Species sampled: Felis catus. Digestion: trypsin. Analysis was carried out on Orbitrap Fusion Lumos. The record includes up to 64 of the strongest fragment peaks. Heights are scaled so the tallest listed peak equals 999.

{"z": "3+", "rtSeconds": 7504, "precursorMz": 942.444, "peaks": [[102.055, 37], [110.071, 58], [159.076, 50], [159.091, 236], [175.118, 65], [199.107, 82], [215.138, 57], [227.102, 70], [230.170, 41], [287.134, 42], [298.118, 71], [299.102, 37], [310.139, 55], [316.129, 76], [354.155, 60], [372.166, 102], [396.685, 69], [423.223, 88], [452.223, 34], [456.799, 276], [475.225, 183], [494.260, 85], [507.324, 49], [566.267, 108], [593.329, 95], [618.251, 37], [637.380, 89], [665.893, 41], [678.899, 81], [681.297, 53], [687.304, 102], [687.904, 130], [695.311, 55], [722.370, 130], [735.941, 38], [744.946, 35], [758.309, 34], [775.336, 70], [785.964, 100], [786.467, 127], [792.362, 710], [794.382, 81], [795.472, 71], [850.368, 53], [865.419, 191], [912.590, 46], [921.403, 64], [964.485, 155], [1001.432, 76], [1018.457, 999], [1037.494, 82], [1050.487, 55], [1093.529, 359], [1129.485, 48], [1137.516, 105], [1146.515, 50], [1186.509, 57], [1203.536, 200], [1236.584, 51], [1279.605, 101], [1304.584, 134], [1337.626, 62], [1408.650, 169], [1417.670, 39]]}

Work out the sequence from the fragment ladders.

In neutral form, the 3+ precursor at m/z 942.444 has a mass of 2824.310 Da.

y series, read from the C-terminus, starting from water plus a proton (19.018):
y1 175.118: +156.100 = R
y3 452.223: +277.105 = a gap consistent with N + Y
y5 695.311: +243.088 = a gap consistent with D + Q, or E + N, or G + W
y6 792.362: +97.051 = P
y7 921.403: +129.041 = E
y8 1018.457: +97.054 = P
y9 1146.515: +128.058 = Q
y10 1203.536: +57.021 = G
y11 1304.584: +101.048 = T
y12 1417.670: +113.086 = L/I
From the last y ion to the intact peptide (MH+): 1407.65 = a gap of unknown composition

b series read N-terminus first; origin at a proton (1.007):
b(n) 372.166: +371.159 = a gap of unknown composition
b(n) 566.267: +194.101 = a mass that would fit P + P
b(n) 681.297: +115.030 = D
b(n) 794.382: +113.085 = L/I
b(n) 865.419: +71.037 = A
b(n) 964.485: +99.066 = V
b(n) 1093.529: +129.044 = E
b(n) 1279.605: +186.076 = W
b(n) 1408.650: +129.045 = E

Reading, N- to C-terminus: {371.159}{194.101}DLAVEWELTGQPEP{243.088}{277.105}R (unresolved stretches are given as masses). L = Leu or Ile.

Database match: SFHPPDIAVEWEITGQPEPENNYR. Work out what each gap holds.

- SFH: calculated 371.159, observed 371.159
- PP: calculated 194.106, observed 194.101
- EN: calculated 243.086, observed 243.088
- NY: calculated 277.106, observed 277.105
Calculated mass 2824.309 Da; observed 2824.310 Da.

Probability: 99%
Ion assignments: 102.055 = immonium E, 110.071 = immonium H, 159.076 = internal TG, 159.091 = immonium W, 175.118 = y1, 199.107 = internal PE-CO, 215.138 = internal IT, 227.102 = internal PE, 287.134 = internal TGQ, 298.118 = internal EW-H2O, 310.139 = internal PPD, 316.129 = internal EW, 354.155 = b3-H2O, 372.166 = b3, 396.685 = y6²⁺, 423.223 = internal PPDI, 452.223 = y3, 494.260 = internal PPDIA, 566.267 = b5, 593.329 = internal PPDIAV, 618.251 = internal PENNY, 681.297 = b6, 695.311 = y5, 775.336 = y6-NH3, 792.362 = y6, 794.382 = b7, 865.419 = b8, 921.403 = y7, 964.485 = b9, 1001.432 = y8-NH3, 1018.457 = y8, 1093.529 = b10, 1129.485 = y9-NH3, 1146.515 = y9, 1186.509 = y10-NH3, 1203.536 = y10, 1279.605 = b11, 1304.584 = y11, 1408.650 = b12, 1417.670 = y12